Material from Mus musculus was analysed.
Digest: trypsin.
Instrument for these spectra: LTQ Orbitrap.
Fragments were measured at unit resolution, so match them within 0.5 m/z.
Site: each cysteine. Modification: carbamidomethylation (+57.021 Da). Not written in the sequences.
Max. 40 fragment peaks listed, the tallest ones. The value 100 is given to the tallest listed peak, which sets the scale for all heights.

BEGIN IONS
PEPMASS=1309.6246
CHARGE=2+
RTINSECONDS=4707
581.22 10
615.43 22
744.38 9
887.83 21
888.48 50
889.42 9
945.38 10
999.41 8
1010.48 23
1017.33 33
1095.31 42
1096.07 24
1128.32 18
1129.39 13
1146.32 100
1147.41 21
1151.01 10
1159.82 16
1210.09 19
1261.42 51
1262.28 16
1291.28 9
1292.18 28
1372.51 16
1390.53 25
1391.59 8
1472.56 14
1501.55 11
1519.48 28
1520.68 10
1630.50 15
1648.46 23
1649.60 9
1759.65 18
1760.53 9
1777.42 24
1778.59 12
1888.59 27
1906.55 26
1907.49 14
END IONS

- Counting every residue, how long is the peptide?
  23 residues long.

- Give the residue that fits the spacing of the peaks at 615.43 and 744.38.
  The residue mass of glutamate (E) is 129.04, which matches the gap of 128.95.

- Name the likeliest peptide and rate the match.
  1) SIVEGIIEEEEEDEEGSESVNK(+6.02)R(+6.02) (confidence 99%)

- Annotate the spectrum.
  b6-H2O+ (581.22) | y5+ (615.43) | y6+ (744.38) | y8+ (888.48) | y9-H2O+ (999.41) | y17++ (1010.48) | y9+ (1017.33) | y19++ (1095.31) | y10-H2O+ (1128.32) | y10+ (1146.32) | y10+ isotope (1147.41) | y20-H2O++ (1151.01) | y20++ (1159.82) | y11+ (1261.42) | y11+ isotope (1262.28) | y12-H2O+ (1372.51) | y12+ (1390.53) | y12+ isotope (1391.59) | b13+ (1472.56) | y13-H2O+ (1501.55) | y13+ (1519.48) | y13+ isotope (1520.68) | y14-H2O+ (1630.50) | y14+ (1648.46) | y14+ isotope (1649.60) | y15-H2O+ or a16+ (1759.65) | y15+ (1777.42) | y15+ isotope (1778.59) | y16-H2O+ (1888.59) | y16+ (1906.55) | y16+ isotope (1907.49)

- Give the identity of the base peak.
  m/z 1146.32, ion y10+, the last 10 residues (EEGSESVNKR), charge 1+.